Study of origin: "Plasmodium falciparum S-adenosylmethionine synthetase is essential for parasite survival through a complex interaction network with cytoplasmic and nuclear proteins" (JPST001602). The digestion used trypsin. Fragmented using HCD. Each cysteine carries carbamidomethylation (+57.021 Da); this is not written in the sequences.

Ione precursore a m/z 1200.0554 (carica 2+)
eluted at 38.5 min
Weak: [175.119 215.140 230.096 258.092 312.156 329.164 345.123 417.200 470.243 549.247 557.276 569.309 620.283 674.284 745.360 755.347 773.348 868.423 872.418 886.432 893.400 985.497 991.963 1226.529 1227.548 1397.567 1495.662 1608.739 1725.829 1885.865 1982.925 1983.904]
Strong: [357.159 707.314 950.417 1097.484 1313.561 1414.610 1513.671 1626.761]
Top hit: ITDSPCVLVTSEFGWSANMER [firm, 99%]
Mods: only the fixed ones | Backbone bonds with an ion: 16 of 20 | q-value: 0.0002
Marked peaks:
* 175.119 = y1+
* 215.140 = b2+
* 230.096 = PC-CO internal
* 258.092 = PC internal
* 312.156 = b3-H2O+
* 345.123 = SPC internal
* 357.159 = PCV internal
* 417.200 = b4+
* 470.243 = PCVL internal
* 549.247 = y4+
* 569.309 = PCVLV internal
* 620.283 = y5+
* 674.284 = b6+
* 707.314 = y6+
* 745.360 = a7+
* 755.347 = b7-H2O+
* 773.348 = b7+
* 868.423 = b8-H2O+
* 886.432 = b8+
* 893.400 = y7+
* 950.417 = y8+
* 985.497 = b9+
* 991.963 = y17++
* 1097.484 = y9+
* 1226.529 = y10+
* 1313.561 = y11+
* 1397.567 = y12-NH3+
* 1414.610 = y12+
* 1495.662 = y13-H2O+
* 1513.671 = y13+
* 1608.739 = y14-H2O+
* 1626.761 = y14+
* 1725.829 = y15+
* 1885.865 = y16+
* 1982.925 = y17+